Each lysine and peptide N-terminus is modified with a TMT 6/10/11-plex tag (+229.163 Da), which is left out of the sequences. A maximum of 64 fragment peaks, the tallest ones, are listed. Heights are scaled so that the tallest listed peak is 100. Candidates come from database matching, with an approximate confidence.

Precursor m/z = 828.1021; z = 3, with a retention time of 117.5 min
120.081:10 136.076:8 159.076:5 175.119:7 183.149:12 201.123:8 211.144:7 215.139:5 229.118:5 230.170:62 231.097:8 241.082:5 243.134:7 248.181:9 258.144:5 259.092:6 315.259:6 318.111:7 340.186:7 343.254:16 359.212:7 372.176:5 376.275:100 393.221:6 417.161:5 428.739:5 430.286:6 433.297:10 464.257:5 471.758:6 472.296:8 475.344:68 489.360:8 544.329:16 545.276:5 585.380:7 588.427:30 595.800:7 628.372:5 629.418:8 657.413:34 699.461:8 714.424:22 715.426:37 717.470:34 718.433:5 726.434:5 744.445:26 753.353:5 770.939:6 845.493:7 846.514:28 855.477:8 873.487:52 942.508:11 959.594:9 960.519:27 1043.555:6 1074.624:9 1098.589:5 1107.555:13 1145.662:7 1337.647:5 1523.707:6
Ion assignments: 201.123 (int(LS)), 215.139 (int(LE-CO)), 229.118 (int(DL)), 230.170 (tag ion), 231.097 (int(TE)), 241.082 (int(EE-H2O)), 243.134 (int(LE)), 259.092 (int(EE)), 315.259 (a(1)), 343.254 (b(1)), 372.176 (int(LEE)), 376.275 (y(1)), 417.161 (int(TEAD)), 430.286 (b(2)), 475.344 (y(2)), 544.329 (b(3)), 588.427 (y(3)), 629.418 (a(4)), 657.413 (b(4)), 699.461 (y(4)-H2O), 717.470 (y(4)), 726.434 (b(5)-H2O), 744.445 (b(5)), 845.493 (a(6)), 846.514 (y(5)), 855.477 (b(6)-H2O), 873.487 (b(6)), 942.508 (b(7)-H2O), 959.594 (y(6)), 960.519 (b(7)), 1043.555 (b(8)-CH4SO), 1074.624 (y(7)), 1107.555 (b(8)), 1145.662 (y(8)), 1337.647 (b(10)), 1523.707 (b(12))
Top hit: ISNLSESM[+15.9949]TEADLEELVK (confidence 0.99)
Elemental formula: C100[13C]8H182N22[15N]2O39S
Monoisotopic mass: 2481.2926 Da
Explained intensity: 74%
Bonds covered: 16 of 17
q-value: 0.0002
From protein: Eukaryotic translation initiation factor 3 subunit G-1 (eIF3g1, Q9W4X7)
Position in protein: 192-209
Measured neutral mass: 2481.284 Da

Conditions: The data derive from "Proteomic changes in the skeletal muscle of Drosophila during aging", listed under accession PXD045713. Sample organism: Drosophila melanogaster. The sample: run type: fraction series; strain: w1118; material: thorax (skeletal muscle), male; mixed conditions: age 1 week and 8 weeks; fraction: 12. The digesting enzyme was trypsin. The spectra come from Orbitrap Fusion, and fragmentation was by HCD.